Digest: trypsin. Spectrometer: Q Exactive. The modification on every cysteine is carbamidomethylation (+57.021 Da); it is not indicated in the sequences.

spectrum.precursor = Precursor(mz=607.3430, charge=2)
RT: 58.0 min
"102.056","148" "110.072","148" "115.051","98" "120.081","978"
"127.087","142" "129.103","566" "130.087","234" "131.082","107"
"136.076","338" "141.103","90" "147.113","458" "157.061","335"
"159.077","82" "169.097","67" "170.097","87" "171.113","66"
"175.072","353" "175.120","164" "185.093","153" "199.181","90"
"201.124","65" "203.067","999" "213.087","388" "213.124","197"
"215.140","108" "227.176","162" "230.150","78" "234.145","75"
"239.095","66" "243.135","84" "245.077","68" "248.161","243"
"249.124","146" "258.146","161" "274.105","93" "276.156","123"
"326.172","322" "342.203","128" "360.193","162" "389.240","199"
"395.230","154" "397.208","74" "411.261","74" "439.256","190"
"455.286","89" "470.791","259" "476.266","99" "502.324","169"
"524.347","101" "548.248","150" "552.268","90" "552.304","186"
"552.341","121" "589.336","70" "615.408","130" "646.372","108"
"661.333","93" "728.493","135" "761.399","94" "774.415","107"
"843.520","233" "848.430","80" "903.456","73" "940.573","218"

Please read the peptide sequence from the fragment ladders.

The neutral mass is 1212.671 Da for the 2+ precursor at m/z 607.3430.

Starting from water plus a proton (19.018), the y series reads from the C-terminus:
y1 147.113: +128.095 = K
y2 276.156: +129.043 = E
y3 389.240: +113.084 = L/I
y4 502.324: +113.084 = L/I
y5 615.408: +113.084 = L/I
y6 728.493: +113.085 = L/I
y7 843.520: +115.027 = D
y8 940.573: +97.053 = P
Subtracting the last y ion from MH+: 273.11 = possibly C(+57.02) + L/I, or S + W (order not shown)

The b series is read from the N-terminus and starts from a proton (1.007):
b2 203.067: +202.060 = possibly A + M, or D + S (order not shown)
b3 274.105: +71.038 = A

So far the sequence reads [202.060]APDLLLLEK, with masses in place of the unread parts. Read L as L or I.

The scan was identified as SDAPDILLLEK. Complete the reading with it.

202.060: SD, 202.059 by calculation
Total: 1212.660 Da calculated, 1212.671 Da from the precursor.

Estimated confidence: 0.99
Fragment assignments: 203.067 b2+, 129.103 y1-H2O+, 147.113 y1+, 175.072 a2+, 326.172 int PDI, 470.791 y8++, 130.087 y1-NH3+, 843.520 y7+, 940.573 y8+, 389.240 y3+, 439.256 int PDIL, 502.324 y4+, 258.146 y2-H2O+, 102.056 imm(E), 728.493 y6+, 615.408 y5+, 342.203 int DIL, 276.156 y2+, 552.341 int PDILL, 274.105 b3+, 455.286 int DILL, 397.208 int APDI